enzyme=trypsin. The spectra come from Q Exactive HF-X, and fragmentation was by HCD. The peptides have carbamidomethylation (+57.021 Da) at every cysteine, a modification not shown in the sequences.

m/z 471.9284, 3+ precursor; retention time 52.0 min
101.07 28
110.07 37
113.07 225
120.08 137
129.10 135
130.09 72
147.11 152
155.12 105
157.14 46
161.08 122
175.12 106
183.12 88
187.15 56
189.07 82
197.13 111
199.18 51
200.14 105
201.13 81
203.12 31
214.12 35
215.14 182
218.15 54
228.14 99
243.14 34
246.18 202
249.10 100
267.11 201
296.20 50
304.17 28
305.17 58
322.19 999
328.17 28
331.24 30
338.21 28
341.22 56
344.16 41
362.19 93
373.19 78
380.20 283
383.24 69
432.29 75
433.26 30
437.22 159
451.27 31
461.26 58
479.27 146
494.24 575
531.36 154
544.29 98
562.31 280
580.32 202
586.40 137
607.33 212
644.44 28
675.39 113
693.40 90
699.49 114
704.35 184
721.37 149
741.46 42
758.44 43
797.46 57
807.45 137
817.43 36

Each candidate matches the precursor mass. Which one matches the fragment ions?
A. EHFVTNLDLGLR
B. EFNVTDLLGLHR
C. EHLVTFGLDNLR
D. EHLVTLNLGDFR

Option: D; peptide: EHLVTLNLGDFR.

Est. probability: 0.99
Annotation:
110.07: immonium H
120.08: immonium F
175.12: y1
183.12: VT-H2O internal
187.15: TL-CO internal
197.13: TL-H2O internal
200.14: LN-CO internal
201.13: VT internal
215.14: TL internal
228.14: LN internal
249.10: b2-H2O
267.11: b2
304.17: y5++
305.17: y2-NH3
322.19: y2
341.22: LNL internal
362.19: b3-H2O
380.20: b3
437.22: y3
451.27: a4
461.26: b4-H2O
479.27: b4
494.24: y4
562.31: b5-H2O
580.32: b5
607.33: y5
675.39: b6-H2O
693.40: b6
704.35: y6-NH3
721.37: y6
807.45: b7
817.43: y7-NH3